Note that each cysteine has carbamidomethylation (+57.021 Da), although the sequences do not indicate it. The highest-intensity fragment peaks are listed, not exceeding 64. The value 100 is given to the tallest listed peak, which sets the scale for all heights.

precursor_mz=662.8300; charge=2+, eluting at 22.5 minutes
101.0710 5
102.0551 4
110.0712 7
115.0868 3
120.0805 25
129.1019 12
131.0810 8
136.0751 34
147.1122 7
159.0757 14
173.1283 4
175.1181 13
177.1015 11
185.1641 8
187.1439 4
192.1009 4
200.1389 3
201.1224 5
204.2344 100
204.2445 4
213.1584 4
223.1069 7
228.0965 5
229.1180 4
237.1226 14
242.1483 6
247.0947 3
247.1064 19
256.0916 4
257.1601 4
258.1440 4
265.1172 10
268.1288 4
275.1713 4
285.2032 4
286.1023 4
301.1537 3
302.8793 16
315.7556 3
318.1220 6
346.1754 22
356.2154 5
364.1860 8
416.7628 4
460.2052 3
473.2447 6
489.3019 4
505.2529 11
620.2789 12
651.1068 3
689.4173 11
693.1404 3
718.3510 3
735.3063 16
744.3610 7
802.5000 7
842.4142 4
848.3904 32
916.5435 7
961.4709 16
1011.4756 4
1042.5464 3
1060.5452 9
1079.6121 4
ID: YTVILDN(+0.98)AVCR [99%]
PTMs: deamidation on N7; Molecular formula: C57H93N15O19S; Explained intensity: 36%; Species: Mus musculus; Order taken from the database: Y1-T2, A8-C10
Annotation: 136.0751 imm Y; 848.3904 y7; 346.1754 b3-H2O; 247.1064 b2-H2O; 961.4709 y8; 735.3063 y6; 237.1226 a2; 175.1181 y1; 620.2789 y5; 505.2529 y4; 265.1172 b2; 1060.5452 y9; 364.1860 b3; 318.1220 y2-NH3

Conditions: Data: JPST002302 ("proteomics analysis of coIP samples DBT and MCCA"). Sample organism: Mus musculus. Protein cleavage by trypsin. The mass spectrometer used was Q Exactive, with HCD as the fragmentation method.